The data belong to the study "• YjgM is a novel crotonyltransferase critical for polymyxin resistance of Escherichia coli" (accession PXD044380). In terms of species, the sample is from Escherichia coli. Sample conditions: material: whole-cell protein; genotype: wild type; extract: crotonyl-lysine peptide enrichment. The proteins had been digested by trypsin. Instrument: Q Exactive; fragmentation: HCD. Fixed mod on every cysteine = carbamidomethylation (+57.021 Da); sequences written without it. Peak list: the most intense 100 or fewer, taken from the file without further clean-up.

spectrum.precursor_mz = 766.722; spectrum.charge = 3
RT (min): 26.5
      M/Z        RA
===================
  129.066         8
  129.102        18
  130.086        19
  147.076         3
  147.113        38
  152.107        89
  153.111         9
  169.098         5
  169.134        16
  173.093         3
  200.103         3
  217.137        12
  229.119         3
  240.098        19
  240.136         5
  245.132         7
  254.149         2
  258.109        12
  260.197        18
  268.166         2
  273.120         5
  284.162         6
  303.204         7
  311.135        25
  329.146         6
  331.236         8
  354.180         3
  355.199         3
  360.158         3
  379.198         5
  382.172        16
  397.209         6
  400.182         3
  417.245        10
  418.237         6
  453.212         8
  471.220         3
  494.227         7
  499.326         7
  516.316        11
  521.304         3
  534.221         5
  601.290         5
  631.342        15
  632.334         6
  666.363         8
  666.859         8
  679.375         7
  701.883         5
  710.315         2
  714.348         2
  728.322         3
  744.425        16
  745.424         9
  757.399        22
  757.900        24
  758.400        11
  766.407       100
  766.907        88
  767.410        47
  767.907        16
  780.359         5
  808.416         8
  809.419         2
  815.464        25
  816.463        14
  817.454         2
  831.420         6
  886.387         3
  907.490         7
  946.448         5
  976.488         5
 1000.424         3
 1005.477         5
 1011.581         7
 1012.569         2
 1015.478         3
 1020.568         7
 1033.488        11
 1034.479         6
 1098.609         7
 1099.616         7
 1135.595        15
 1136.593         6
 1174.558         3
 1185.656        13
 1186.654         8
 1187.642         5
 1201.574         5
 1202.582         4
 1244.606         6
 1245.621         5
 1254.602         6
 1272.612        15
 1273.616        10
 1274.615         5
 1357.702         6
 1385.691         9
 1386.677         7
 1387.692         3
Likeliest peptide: EQAAAQESANLSSK[Crotonyl]AIDVNGVK (confident)
PTMs: crotonylation on K14 | Molecular formula: C96H160N28O37 | Theoretical neutral mass: 2297.1499 Da | Source protein: Alanine--tRNA ligase (alaS, Q8X3W8) | Position in protein: 751-772 | Protein's organism: Escherichia coli | Order not shown by the fragments: E1-Q2, Q6-E7, S8-A9, G20-V21
Peak assignments:
| m/z | ion |
|---|---|
| 129.102 | y1-H2O |
| 130.086 | y1-NH3 |
| 147.113 | y1 |
| 152.107 | y3++ |
| 200.103 | QA internal |
| 229.119 | ID internal |
| 240.098 | b2-H2O |
| 258.109 | b2 |
| 268.166 | K[Crotonyl]A internal |
| 273.120 | SAN internal |
| 284.162 | SK[Crotonyl] internal |
| 303.204 | y3 |
| 311.135 | b3-H2O |
| 329.146 | b3 |
| 355.199 | SK[Crotonyl]A internal |
| 382.172 | b4-H2O |
| 400.182 | b4 |
| 417.245 | y4 |
| 453.212 | b5-H2O |
| 471.220 | b5 |
| 516.316 | y5 |
| 631.342 | y6 |
| 710.315 | b7-H2O |
| 728.322 | b7 |
| 744.425 | y7 |
| 745.424 | y7 iso1 |
| 815.464 | y8 |
| 816.463 | y8 iso1 |
| 886.387 | b9 |
| 1000.424 | b10 |
| 1011.581 | y9 |
| 1098.609 | y10 |
| 1099.616 | y10 iso1 |
| 1185.656 | y11 |
| 1186.654 | y11 iso1 |